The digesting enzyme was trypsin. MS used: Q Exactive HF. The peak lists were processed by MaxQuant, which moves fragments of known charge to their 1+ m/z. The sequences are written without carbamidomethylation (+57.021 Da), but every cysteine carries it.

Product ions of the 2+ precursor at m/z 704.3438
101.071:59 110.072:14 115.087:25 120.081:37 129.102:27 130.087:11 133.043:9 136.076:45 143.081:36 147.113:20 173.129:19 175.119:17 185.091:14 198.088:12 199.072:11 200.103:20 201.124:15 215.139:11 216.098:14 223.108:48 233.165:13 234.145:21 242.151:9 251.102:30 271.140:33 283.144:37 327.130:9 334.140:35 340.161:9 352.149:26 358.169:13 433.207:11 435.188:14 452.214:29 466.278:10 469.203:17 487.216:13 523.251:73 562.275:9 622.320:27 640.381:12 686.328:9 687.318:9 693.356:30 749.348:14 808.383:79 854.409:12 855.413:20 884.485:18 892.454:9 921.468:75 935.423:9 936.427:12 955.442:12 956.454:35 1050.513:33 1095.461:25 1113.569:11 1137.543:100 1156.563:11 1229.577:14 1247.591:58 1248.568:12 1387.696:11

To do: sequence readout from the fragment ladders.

The neutral mass is 1406.673 Da for the 2+ precursor at m/z 704.3438.

Stepping through the y ions from the C-terminus, beginning from water plus a proton (19.018):
y1 147.113: +128.095 = K
y2 234.145: +87.032 = S
y? 452.214: +218.069 = a gap consistent with A + M(+15.99), or M + S
y? 523.251: +71.037 = A
y? 622.320: +99.069 = V
y? 693.356: +71.036 = A
y? 808.383: +115.027 = D
y? 921.468: +113.085 = L/I
y? 1050.513: +129.045 = E
y? 1137.543: +87.030 = S
Last y ion to MH+: 270.14 = a gap consistent with N + R

b ladder (N-terminus first), start = proton (1.007):
b2 143.081: +142.074 = tentatively A + A
b3 271.140: +128.059 = Q
b4 358.169: +87.029 = S
b5 487.216: +129.047 = E

From these steps alone: <142.074>QSELDAVA<218.069>SK. L = Leu or Ile.

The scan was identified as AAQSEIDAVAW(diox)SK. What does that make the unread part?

Gap 142.074 -> AA (142.074)
Gap 218.069 -> W(diox) (218.069)
Peptide mass: 1406.668 Da (calculated).

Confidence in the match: fairly high, 90%
What each peak is:
147.113	y1
234.145	y2
452.214	y3
523.251	y4
622.320	y5
693.356	y6
808.383	y7
921.468	y8
1050.513	y9
1137.543	y10
143.081	b2
271.140	b3
358.169	b4
487.216	b5
129.102	y1-H2O
130.087	y1-NH3
435.188	y3-NH3
1247.591	y11-H2O
1248.568	y11-NH3
340.161	b4-H2O
469.203	b5-H2O
115.087	a2
198.088	int(QS-H2O)
200.103	int(AQ)
216.098	int(QS)
242.151	int(AVA)
101.071	imm. Q